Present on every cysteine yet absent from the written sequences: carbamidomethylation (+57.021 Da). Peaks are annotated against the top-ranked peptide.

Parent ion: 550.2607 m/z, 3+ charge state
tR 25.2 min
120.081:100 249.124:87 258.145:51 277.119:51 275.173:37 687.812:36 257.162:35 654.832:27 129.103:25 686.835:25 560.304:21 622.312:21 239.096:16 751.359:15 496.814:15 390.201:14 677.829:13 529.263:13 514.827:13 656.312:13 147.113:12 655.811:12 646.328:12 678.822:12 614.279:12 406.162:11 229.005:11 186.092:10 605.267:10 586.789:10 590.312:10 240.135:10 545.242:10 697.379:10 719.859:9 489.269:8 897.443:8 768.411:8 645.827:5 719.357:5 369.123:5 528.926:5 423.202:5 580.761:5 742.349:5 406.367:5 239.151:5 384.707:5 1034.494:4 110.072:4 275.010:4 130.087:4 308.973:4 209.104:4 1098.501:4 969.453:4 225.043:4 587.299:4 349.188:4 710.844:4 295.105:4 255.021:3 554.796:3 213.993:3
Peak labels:
imm. H	110.072
imm. F	120.081
y1-H2O	129.103
y1-NH3	130.087
y1	147.113
int. AH	209.104
a2	249.124
y2-H2O	257.162
y2-NH3	258.145
y2	275.173
b2	277.119
y6++	349.188
y7++	384.707
y3	390.201
b3	406.162
int. HAVD	423.202
y4	489.269
parent-CH4SO+++	528.926
b9++	545.242
y10-CH4SO++	554.796
y5	560.304
b10++	580.761
y10++	586.789
y11-CH4SO++	590.312
y11++	622.312
y12-CH4SO++	654.832
y12-H2O++	677.829
y12++	686.835
b12++	687.812
y6	697.379
y13-CH4SO++	719.357
y13-H2O++	742.349
y13++	751.359
y7	768.411
y8	897.443
Top hit: FEEAM[Oxidation]KEAHAVDQK
Estimated confidence: high, 99%
Precursor error: +2.4 ppm | Matched intensity: 75% | Bonds covered: 12 of 13 | From protein: Fatty-acid amide hydrolase 2 (FAAH2, Q6GMR7) | Position in protein: 93-106 | Species: Homo sapiens | Stretches of unproven order: M5-K6

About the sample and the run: Material from Homo sapiens was analysed. The digest was prepared with trypsin. Spectra were acquired by HCD fragmentation.